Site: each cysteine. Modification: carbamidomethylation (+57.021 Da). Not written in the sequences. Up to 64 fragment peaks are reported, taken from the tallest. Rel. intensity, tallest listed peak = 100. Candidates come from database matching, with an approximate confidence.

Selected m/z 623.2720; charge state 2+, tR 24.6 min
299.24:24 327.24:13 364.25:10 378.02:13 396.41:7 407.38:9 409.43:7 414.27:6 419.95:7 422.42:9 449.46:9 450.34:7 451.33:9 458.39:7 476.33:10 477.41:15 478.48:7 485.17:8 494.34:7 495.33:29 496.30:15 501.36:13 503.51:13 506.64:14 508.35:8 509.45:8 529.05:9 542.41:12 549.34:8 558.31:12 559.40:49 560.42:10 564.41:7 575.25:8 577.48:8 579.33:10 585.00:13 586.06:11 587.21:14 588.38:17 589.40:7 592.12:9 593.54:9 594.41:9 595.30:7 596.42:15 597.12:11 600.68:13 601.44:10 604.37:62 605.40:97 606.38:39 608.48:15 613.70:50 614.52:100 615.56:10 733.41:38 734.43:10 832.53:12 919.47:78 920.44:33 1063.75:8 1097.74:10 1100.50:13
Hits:
#1 YYSVDDNQNK, very likely
Elemental formula: C53H76N14O21 | Precursor error: -1.2 ppm | Intensity explained: 32% | Backbone bonds with an ion: 4 of 9 | From protein: Nuclear receptor coactivator 7 (Ncoa7, Q6DFV7) | Residues: 90-99 | Stretches of unproven order: N7-K10
Ion assignments: 299.24 (a_2), 327.24 (b_2), 396.41 (b_3-H2O), 414.27 (b_3), 495.33 (b_4-H2O), 503.51 (y_4), 614.52 (parent-H2O 2+), 733.41 (y_6), 734.43 (y_6 iso1), 832.53 (y_7), 919.47 (y_8), 920.44 (y_8 iso1)

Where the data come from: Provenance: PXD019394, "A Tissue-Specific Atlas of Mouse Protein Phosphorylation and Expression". This sample is of Mus musculus origin. Tissue protein extracts separated by SDS-PAGE (65 µg), gel slices digested in-gel with trypsin; phosphopeptides enriched by SCX fractionation and IMAC; LC-MS/MS on LTQ-Velos-Orbitrap. Experimental condition: run type: fraction series; material: brain; extract: whole proteome, in-gel tryptic digest; fraction: 4. Proteolytic enzyme: trypsin. Fragmentation method: CID. The fragment scans are low resolution (about ±0.5 m/z).